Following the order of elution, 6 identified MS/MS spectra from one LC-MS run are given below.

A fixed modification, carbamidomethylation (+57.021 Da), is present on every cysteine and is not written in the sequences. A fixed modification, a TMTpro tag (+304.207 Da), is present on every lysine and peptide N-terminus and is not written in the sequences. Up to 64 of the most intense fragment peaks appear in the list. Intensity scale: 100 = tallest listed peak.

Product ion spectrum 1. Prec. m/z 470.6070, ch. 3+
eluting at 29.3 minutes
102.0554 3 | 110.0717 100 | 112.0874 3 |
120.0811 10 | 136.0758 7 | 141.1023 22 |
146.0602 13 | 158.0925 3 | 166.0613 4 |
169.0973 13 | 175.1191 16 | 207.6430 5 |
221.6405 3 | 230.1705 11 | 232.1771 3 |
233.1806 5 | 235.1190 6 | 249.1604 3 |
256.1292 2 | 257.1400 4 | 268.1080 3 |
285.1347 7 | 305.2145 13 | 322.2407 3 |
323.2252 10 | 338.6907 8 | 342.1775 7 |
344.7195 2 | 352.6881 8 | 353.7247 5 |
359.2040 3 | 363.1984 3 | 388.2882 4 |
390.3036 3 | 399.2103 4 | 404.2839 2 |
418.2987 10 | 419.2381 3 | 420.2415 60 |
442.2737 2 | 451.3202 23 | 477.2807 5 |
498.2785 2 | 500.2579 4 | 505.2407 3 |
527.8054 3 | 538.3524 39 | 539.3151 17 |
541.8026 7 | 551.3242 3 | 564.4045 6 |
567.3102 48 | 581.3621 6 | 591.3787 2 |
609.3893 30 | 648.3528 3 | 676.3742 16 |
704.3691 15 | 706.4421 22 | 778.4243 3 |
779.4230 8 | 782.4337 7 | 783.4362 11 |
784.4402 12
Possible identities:
1. DFHPASK (almost certain, 99%)
Mods: only the fixed ones | Mass error: +2.2 ppm | Order not fixed by the main ion series: none
Marked peaks:
102.0554 3 (unknown) | 110.0717 100 (imm(H)) | 112.0874 3 (unknown) |
120.0811 10 (imm(F)) | 136.0758 7 (unknown) | 141.1023 22 (internal-PA-CO) |
146.0602 13 (unknown) | 158.0925 3 (unknown) | 166.0613 4 (unknown) |
169.0973 13 (internal-PA) | 175.1191 16 (unknown) | 207.6430 5 (unknown) |
221.6405 3 (unknown) | 230.1705 11 (unknown) | 232.1771 3 (unknown) |
233.1806 5 (unknown) | 235.1190 6 (internal-HP) | 249.1604 3 (unknown) |
256.1292 2 (internal-PAS) | 257.1400 4 (internal-FH-CO) | 268.1080 3 (unknown) |
285.1347 7 (internal-FH) | 305.2145 13 (whole tag) | 322.2407 3 (unknown) |
323.2252 10 (unknown) | 338.6907 8 (unknown) | 342.1775 7 (unknown) |
344.7195 2 (y4-H2O^2) | 352.6881 8 (b3^2) | 353.7247 5 (y4^2) |
359.2040 3 (unknown) | 363.1984 3 (unknown) | 388.2882 4 (unknown) |
390.3036 3 (unknown) | 399.2103 4 (unknown) | 404.2839 2 (unknown) |
418.2987 10 (unknown) | 419.2381 3 (unknown) | 420.2415 60 (b1) |
442.2737 2 (unknown) | 451.3202 23 (y1) | 477.2807 5 (unknown) |
498.2785 2 (unknown) | 500.2579 4 (unknown) | 505.2407 3 (unknown) |
527.8054 3 (unknown) | 538.3524 39 (y2) | 539.3151 17 (a2) |
541.8026 7 (unknown) | 551.3242 3 (unknown) | 564.4045 6 (unknown) |
567.3102 48 (b2) | 581.3621 6 (unknown) | 591.3787 2 (y3-H2O) |
609.3893 30 (y3) | 648.3528 3 (unknown) | 676.3742 16 (a3) |
704.3691 15 (b3) | 706.4421 22 (y4) | 778.4243 3 (unknown) |
779.4230 8 (unknown) | 782.4337 7 (unknown) | 783.4362 11 (unknown) |
784.4402 12 (unknown)

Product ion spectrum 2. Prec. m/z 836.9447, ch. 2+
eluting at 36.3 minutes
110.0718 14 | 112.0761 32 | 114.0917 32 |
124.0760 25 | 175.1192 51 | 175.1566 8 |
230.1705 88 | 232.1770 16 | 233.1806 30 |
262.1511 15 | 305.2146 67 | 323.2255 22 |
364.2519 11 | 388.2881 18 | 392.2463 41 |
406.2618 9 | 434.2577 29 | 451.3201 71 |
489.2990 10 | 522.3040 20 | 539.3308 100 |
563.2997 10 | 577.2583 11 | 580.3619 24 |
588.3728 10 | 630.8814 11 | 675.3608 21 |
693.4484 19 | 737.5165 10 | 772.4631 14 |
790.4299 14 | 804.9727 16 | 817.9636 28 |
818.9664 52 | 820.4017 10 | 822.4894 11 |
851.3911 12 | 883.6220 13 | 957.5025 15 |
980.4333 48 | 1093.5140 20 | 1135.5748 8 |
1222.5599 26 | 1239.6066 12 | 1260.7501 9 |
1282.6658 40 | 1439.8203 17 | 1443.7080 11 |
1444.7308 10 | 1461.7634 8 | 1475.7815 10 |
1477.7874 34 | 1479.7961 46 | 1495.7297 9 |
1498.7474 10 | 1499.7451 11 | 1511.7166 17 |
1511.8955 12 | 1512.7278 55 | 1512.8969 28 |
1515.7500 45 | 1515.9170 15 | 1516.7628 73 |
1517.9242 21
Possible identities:
1. CEQEELEK (highly likely, 85%)
Mods: only the fixed ones | Mass error: +6.8 ppm | Order not fixed by the main ion series: C1-E4
Marked peaks:
110.0718 14 (unknown) | 112.0761 32 (unknown) | 114.0917 32 (unknown) |
124.0760 25 (unknown) | 175.1192 51 (unknown) | 175.1566 8 (unknown) |
230.1705 88 (unknown) | 232.1770 16 (unknown) | 233.1806 30 (unknown) |
262.1511 15 (unknown) | 305.2146 67 (whole tag) | 323.2255 22 (unknown) |
364.2519 11 (unknown) | 388.2881 18 (unknown) | 392.2463 41 (unknown) |
406.2618 9 (unknown) | 434.2577 29 (unknown) | 451.3201 71 (y1) |
489.2990 10 (unknown) | 522.3040 20 (unknown) | 539.3308 100 (unknown) |
563.2997 10 (unknown) | 577.2583 11 (unknown) | 580.3619 24 (y2) |
588.3728 10 (unknown) | 630.8814 11 (unknown) | 675.3608 21 (unknown) |
693.4484 19 (y3) | 737.5165 10 (unknown) | 772.4631 14 (unknown) |
790.4299 14 (unknown) | 804.9727 16 (unknown) | 817.9636 28 (unknown) |
818.9664 52 (unknown) | 820.4017 10 (unknown) | 822.4894 11 (y4) |
851.3911 12 (b4) | 883.6220 13 (unknown) | 957.5025 15 (unknown) |
980.4333 48 (b5) | 1093.5140 20 (b6) | 1135.5748 8 (unknown) |
1222.5599 26 (b7) | 1239.6066 12 (unknown) | 1260.7501 9 (unknown) |
1282.6658 40 (unknown) | 1439.8203 17 (unknown) | 1443.7080 11 (unknown) |
1444.7308 10 (unknown) | 1461.7634 8 (unknown) | 1475.7815 10 (unknown) |
1477.7874 34 (unknown) | 1479.7961 46 (unknown) | 1495.7297 9 (unknown) |
1498.7474 10 (unknown) | 1499.7451 11 (unknown) | 1511.7166 17 (unknown) |
1511.8955 12 (unknown) | 1512.7278 55 (unknown) | 1512.8969 28 (unknown) |
1515.7500 45 (unknown) | 1515.9170 15 (unknown) | 1516.7628 73 (unknown) |
1517.9242 21 (unknown)

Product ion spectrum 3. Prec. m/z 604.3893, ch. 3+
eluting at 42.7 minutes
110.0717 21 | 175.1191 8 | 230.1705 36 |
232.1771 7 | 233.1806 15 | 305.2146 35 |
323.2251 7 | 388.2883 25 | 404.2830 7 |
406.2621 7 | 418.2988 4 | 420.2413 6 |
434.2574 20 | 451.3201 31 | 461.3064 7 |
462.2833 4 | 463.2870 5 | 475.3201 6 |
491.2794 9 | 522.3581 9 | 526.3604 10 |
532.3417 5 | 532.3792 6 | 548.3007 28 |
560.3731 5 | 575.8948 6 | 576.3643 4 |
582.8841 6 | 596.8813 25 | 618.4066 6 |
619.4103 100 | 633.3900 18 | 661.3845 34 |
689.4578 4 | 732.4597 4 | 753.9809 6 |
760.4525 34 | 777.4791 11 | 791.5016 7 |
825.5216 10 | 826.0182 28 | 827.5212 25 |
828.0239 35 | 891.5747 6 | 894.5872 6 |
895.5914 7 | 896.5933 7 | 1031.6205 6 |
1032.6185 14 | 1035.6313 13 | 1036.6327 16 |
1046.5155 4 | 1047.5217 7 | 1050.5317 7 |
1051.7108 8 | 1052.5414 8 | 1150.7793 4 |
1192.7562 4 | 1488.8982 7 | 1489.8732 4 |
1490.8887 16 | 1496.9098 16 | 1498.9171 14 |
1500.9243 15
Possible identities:
1. ENIVKPAK (almost certain, 99%)
Mods: only the fixed ones | Mass error: -2.1 ppm | Order not fixed by the main ion series: none
Marked peaks:
110.0717 21 (unknown) | 175.1191 8 (unknown) | 230.1705 36 (unknown) |
232.1771 7 (unknown) | 233.1806 15 (unknown) | 305.2146 35 (whole tag) |
323.2251 7 (unknown) | 388.2883 25 (unknown) | 404.2830 7 (unknown) |
406.2621 7 (a1) | 418.2988 4 (unknown) | 420.2413 6 (unknown) |
434.2574 20 (b1) | 451.3201 31 (y1) | 461.3064 7 (unknown) |
462.2833 4 (unknown) | 463.2870 5 (unknown) | 475.3201 6 (unknown) |
491.2794 9 (unknown) | 522.3581 9 (y2) | 526.3604 10 (y4^2) |
532.3417 5 (unknown) | 532.3792 6 (unknown) | 548.3007 28 (b2) |
560.3731 5 (unknown) | 575.8948 6 (y5^2) | 576.3643 4 (unknown) |
582.8841 6 (unknown) | 596.8813 25 (b5^2) | 618.4066 6 (unknown) |
619.4103 100 (y3) | 633.3900 18 (a3) | 661.3845 34 (b3) |
689.4578 4 (y7^2) | 732.4597 4 (a4) | 753.9809 6 (unknown) |
760.4525 34 (b4) | 777.4791 11 (unknown) | 791.5016 7 (unknown) |
825.5216 10 (unknown) | 826.0182 28 (unknown) | 827.5212 25 (unknown) |
828.0239 35 (unknown) | 891.5747 6 (unknown) | 894.5872 6 (unknown) |
895.5914 7 (unknown) | 896.5933 7 (unknown) | 1031.6205 6 (unknown) |
1032.6185 14 (unknown) | 1035.6313 13 (unknown) | 1036.6327 16 (unknown) |
1046.5155 4 (unknown) | 1047.5217 7 (unknown) | 1050.5317 7 (unknown) |
1051.7108 8 (y4) | 1052.5414 8 (unknown) | 1150.7793 4 (y5) |
1192.7562 4 (b5) | 1488.8982 7 (unknown) | 1489.8732 4 (unknown) |
1490.8887 16 (unknown) | 1496.9098 16 (unknown) | 1498.9171 14 (unknown) |
1500.9243 15 (unknown)

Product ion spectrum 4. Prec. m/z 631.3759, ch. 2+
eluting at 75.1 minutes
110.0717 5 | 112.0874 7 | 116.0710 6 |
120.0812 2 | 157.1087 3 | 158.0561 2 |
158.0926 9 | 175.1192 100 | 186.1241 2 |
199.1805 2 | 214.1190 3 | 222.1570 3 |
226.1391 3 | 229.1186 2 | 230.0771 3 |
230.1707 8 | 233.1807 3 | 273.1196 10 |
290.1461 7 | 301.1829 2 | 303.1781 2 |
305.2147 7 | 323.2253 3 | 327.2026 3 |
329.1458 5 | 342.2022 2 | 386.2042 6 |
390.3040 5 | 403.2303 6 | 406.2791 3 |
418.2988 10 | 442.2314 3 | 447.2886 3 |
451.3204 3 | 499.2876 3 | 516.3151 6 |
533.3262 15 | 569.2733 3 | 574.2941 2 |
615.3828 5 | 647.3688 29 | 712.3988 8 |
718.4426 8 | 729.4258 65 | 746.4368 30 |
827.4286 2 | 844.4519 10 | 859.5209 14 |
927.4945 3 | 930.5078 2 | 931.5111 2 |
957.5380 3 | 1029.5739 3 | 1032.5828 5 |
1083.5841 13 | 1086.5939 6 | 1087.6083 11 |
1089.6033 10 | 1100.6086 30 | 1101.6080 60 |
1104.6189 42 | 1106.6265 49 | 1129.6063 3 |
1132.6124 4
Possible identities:
1. LDNVLLDR (almost certain, 99%)
Mods: only the fixed ones | Mass error: +0.8 ppm | Order not fixed by the main ion series: none
Marked peaks:
110.0717 5 (unknown) | 112.0874 7 (imm(R-NH3)) | 116.0710 6 (unknown) |
120.0812 2 (unknown) | 157.1087 3 (y1-H2O) | 158.0561 2 (unknown) |
158.0926 9 (y1-NH3) | 175.1192 100 (y1) | 186.1241 2 (internal-NV-CO) |
199.1805 2 (unknown) | 214.1190 3 (internal-NV) | 222.1570 3 (unknown) |
226.1391 3 (unknown) | 229.1186 2 (internal-LD) | 230.0771 3 (internal-DN) |
230.1707 8 (unknown) | 233.1807 3 (unknown) | 273.1196 10 (y2-NH3) |
290.1461 7 (y2) | 301.1829 2 (unknown) | 303.1781 2 (unknown) |
305.2147 7 (whole tag) | 323.2253 3 (unknown) | 327.2026 3 (internal-NVL) |
329.1458 5 (internal-DNV) | 342.2022 2 (internal-LLD) | 386.2042 6 (y3-NH3) |
390.3040 5 (a1) | 403.2303 6 (y3) | 406.2791 3 (unknown) |
418.2988 10 (b1) | 442.2314 3 (internal-DNVL) | 447.2886 3 (unknown) |
451.3204 3 (unknown) | 499.2876 3 (y4-NH3) | 516.3151 6 (y4) |
533.3262 15 (b2) | 569.2733 3 (unknown) | 574.2941 2 (unknown) |
615.3828 5 (y5) | 647.3688 29 (b3) | 712.3988 8 (y6-NH3) |
718.4426 8 (a4) | 729.4258 65 (y6) | 746.4368 30 (b4) |
827.4286 2 (y7-NH3) | 844.4519 10 (y7) | 859.5209 14 (b5) |
927.4945 3 (unknown) | 930.5078 2 (unknown) | 931.5111 2 (unknown) |
957.5380 3 (unknown) | 1029.5739 3 (unknown) | 1032.5828 5 (unknown) |
1083.5841 13 (unknown) | 1086.5939 6 (unknown) | 1087.6083 11 (unknown) |
1089.6033 10 (unknown) | 1100.6086 30 (unknown) | 1101.6080 60 (unknown) |
1104.6189 42 (unknown) | 1106.6265 49 (unknown) | 1129.6063 3 (unknown) |
1132.6124 4 (unknown)

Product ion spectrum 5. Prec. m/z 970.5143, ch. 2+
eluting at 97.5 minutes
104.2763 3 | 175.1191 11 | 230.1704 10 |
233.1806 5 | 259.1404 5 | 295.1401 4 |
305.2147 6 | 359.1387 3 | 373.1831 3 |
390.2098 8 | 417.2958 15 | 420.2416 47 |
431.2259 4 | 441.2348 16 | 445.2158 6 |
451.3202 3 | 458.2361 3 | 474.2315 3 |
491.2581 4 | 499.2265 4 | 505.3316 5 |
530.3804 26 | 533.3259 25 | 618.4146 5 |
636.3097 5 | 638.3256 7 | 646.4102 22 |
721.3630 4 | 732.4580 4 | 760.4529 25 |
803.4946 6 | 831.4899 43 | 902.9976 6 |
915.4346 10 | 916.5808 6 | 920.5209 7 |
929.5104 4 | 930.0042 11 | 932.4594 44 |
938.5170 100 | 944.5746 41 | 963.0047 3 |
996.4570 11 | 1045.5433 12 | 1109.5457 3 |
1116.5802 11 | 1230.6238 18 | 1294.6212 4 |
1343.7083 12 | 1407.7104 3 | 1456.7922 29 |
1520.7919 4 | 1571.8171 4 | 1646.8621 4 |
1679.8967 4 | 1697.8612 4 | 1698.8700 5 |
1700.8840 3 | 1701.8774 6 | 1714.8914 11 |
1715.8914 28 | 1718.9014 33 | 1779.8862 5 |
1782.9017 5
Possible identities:
1. DLLNALPNM(+15.99)FTNTR (almost certain, 99%)
Mods: oxidation on M9 | Mass error: -0.9 ppm | Order not fixed by the main ion series: P7-M9, N12-T13
Marked peaks:
104.2763 3 (unknown) | 175.1191 11 (y1) | 230.1704 10 (unknown) |
233.1806 5 (unknown) | 259.1404 5 (y2-NH3) | 295.1401 4 (unknown) |
305.2147 6 (whole tag) | 359.1387 3 (internal-PNM(+15.99)) | 373.1831 3 (y3-NH3) |
390.2098 8 (y3) | 417.2958 15 (unknown) | 420.2416 47 (b1) |
431.2259 4 (unknown) | 441.2348 16 (unknown) | 445.2158 6 (unknown) |
451.3202 3 (unknown) | 458.2361 3 (unknown) | 474.2315 3 (y4-NH3) |
491.2581 4 (y4) | 499.2265 4 (unknown) | 505.3316 5 (a2) |
530.3804 26 (unknown) | 533.3259 25 (b2) | 618.4146 5 (a3) |
636.3097 5 (unknown) | 638.3256 7 (y5) | 646.4102 22 (b3) |
721.3630 4 (y6-CH4SO) | 732.4580 4 (a4) | 760.4529 25 (b4) |
803.4946 6 (a5) | 831.4899 43 (b5) | 902.9976 6 (unknown) |
915.4346 10 (unknown) | 916.5808 6 (a6) | 920.5209 7 (unknown) |
929.5104 4 (unknown) | 930.0042 11 (unknown) | 932.4594 44 (y8-CH4SO) |
938.5170 100 (precursor-CH4SO^2) | 944.5746 41 (b6) | 963.0047 3 (unknown) |
996.4570 11 (y8) | 1045.5433 12 (y9-CH4SO) | 1109.5457 3 (y9) |
1116.5802 11 (y10-CH4SO) | 1230.6238 18 (y11-CH4SO) | 1294.6212 4 (y11) |
1343.7083 12 (y12-CH4SO) | 1407.7104 3 (y12) | 1456.7922 29 (y13-CH4SO) |
1520.7919 4 (y13) | 1571.8171 4 (unknown) | 1646.8621 4 (b12-H2O) |
1679.8967 4 (unknown) | 1697.8612 4 (unknown) | 1698.8700 5 (unknown) |
1700.8840 3 (unknown) | 1701.8774 6 (unknown) | 1714.8914 11 (unknown) |
1715.8914 28 (unknown) | 1718.9014 33 (unknown) | 1779.8862 5 (unknown) |
1782.9017 5 (unknown)

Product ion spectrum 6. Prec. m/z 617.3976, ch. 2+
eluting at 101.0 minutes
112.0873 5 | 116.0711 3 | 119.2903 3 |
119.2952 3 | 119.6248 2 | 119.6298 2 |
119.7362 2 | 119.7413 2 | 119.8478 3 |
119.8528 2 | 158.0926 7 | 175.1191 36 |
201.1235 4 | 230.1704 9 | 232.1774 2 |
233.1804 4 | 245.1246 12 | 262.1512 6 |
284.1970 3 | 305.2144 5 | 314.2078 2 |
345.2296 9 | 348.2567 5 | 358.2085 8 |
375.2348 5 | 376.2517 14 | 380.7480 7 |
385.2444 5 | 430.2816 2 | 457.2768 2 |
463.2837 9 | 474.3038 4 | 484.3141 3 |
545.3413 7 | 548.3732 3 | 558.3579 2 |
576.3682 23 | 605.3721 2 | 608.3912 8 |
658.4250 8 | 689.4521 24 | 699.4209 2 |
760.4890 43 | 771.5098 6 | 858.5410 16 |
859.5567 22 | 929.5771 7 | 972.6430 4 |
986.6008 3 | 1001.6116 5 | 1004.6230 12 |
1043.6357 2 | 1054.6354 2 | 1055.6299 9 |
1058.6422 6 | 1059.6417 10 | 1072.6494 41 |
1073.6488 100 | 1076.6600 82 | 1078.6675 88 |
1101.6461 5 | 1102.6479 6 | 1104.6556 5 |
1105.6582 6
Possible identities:
1. ASLLAVLSR (almost certain, 99%)
Mods: only the fixed ones | Mass error: +2.4 ppm | Order not fixed by the main ion series: none
Marked peaks:
112.0873 5 (imm(R-NH3)) | 116.0711 3 (unknown) | 119.2903 3 (unknown) |
119.2952 3 (unknown) | 119.6248 2 (unknown) | 119.6298 2 (unknown) |
119.7362 2 (unknown) | 119.7413 2 (unknown) | 119.8478 3 (unknown) |
119.8528 2 (unknown) | 158.0926 7 (y1-NH3) | 175.1191 36 (y1) |
201.1235 4 (unknown) | 230.1704 9 (unknown) | 232.1774 2 (unknown) |
233.1804 4 (unknown) | 245.1246 12 (y2-NH3) | 262.1512 6 (y2) |
284.1970 3 (internal-LAV) | 305.2144 5 (whole tag) | 314.2078 2 (internal-SLL) |
345.2296 9 (unknown) | 348.2567 5 (a1) | 358.2085 8 (y3-NH3) |
375.2348 5 (y3) | 376.2517 14 (b1) | 380.7480 7 (unknown) |
385.2444 5 (internal-SLLA) | 430.2816 2 (unknown) | 457.2768 2 (y4-NH3) |
463.2837 9 (b2) | 474.3038 4 (y4) | 484.3141 3 (unknown) |
545.3413 7 (y5) | 548.3732 3 (a3) | 558.3579 2 (b3-H2O) |
576.3682 23 (b3) | 605.3721 2 (unknown) | 608.3912 8 (precursor-H2O^2) |
658.4250 8 (y6) | 689.4521 24 (b4) | 699.4209 2 (unknown) |
760.4890 43 (b5) | 771.5098 6 (y7) | 858.5410 16 (y8) |
859.5567 22 (b6) | 929.5771 7 (unknown) | 972.6430 4 (b7) |
986.6008 3 (unknown) | 1001.6116 5 (unknown) | 1004.6230 12 (unknown) |
1043.6357 2 (unknown) | 1054.6354 2 (unknown) | 1055.6299 9 (unknown) |
1058.6422 6 (unknown) | 1059.6417 10 (unknown) | 1072.6494 41 (unknown) |
1073.6488 100 (unknown) | 1076.6600 82 (unknown) | 1078.6675 88 (unknown) |
1101.6461 5 (unknown) | 1102.6479 6 (unknown) | 1104.6556 5 (unknown) |
1105.6582 6 (unknown)

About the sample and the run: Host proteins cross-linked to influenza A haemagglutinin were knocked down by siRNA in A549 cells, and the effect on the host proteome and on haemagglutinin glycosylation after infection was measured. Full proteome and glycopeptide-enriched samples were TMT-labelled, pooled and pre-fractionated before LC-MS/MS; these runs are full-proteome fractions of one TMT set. Recorded for this sample: organism: Homo sapiens; influenza A virus; strain: A549; material: cells; fraction: F14. Protease used: trypsin. Fragmentation by HCD.